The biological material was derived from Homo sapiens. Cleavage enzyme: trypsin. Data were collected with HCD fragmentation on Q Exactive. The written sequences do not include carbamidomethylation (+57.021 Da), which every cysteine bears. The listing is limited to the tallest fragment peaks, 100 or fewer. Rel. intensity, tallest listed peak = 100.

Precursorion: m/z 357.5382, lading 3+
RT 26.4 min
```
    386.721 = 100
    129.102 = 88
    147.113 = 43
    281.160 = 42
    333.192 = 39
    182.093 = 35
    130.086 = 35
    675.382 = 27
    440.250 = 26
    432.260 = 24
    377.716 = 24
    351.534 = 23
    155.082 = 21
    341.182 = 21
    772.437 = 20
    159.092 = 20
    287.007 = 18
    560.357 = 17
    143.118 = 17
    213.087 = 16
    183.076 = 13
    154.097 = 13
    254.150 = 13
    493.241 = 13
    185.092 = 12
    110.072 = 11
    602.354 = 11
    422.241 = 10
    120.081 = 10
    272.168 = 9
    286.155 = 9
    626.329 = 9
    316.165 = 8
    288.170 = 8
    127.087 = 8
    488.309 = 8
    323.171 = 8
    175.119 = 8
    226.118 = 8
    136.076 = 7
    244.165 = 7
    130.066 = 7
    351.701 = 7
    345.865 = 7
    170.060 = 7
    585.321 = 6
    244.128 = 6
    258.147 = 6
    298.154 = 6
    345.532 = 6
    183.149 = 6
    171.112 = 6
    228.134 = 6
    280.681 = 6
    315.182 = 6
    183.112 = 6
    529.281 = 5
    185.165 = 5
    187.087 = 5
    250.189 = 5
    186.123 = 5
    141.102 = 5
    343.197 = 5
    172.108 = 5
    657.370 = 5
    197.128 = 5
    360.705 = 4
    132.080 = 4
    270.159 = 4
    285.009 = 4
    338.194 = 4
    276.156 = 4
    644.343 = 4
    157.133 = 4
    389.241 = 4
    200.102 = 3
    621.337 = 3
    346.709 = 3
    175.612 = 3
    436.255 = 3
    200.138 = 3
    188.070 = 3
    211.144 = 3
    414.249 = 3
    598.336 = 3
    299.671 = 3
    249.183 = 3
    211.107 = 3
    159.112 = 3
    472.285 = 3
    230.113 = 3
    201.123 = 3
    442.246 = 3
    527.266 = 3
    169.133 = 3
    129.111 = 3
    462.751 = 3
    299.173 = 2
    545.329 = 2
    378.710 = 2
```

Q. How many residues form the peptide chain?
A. The peptide has 9 residues.

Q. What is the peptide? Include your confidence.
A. QAVPDKVWK
Certainty: 99%

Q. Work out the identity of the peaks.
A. 129.102 y1-H2O, 130.086 y1-NH3, 143.118 int. AV-CO, 147.113 y1, 159.092 imm(W), 169.133 int. VP-CO, 171.112 int. AV, 172.108 a2, 182.093 b2-H2O, 183.076 b2-NH3, 185.092 int. PD-CO, 197.128 int. VP, 200.102 b2, 213.087 int. PD, 244.128 int. DK, 272.168 y4-NH3 2+, 280.681 y4 2+, 281.160 b3-H2O, 286.155 int. VW, 299.173 b3, 315.182 y2-H2O, 316.165 y2-NH3, 333.192 y2, 338.194 y5 2+, 341.182 int. PDK, 343.197 int. DKV, 351.534 p-H2O 3+, 360.705 b7-H2O 2+, 377.716 y6-H2O 2+, 386.721 y6 2+, 414.249 y3-H2O, 432.260 y3, 436.255 y7 2+, 440.250 int. VPDK, 462.751 b8 2+, 493.241 b5-H2O, 529.281 int. DKVW, 560.357 y4, 621.337 b6-H2O, 626.329 int. PDKVW, 657.370 y5-H2O, 675.382 y5, 772.437 y6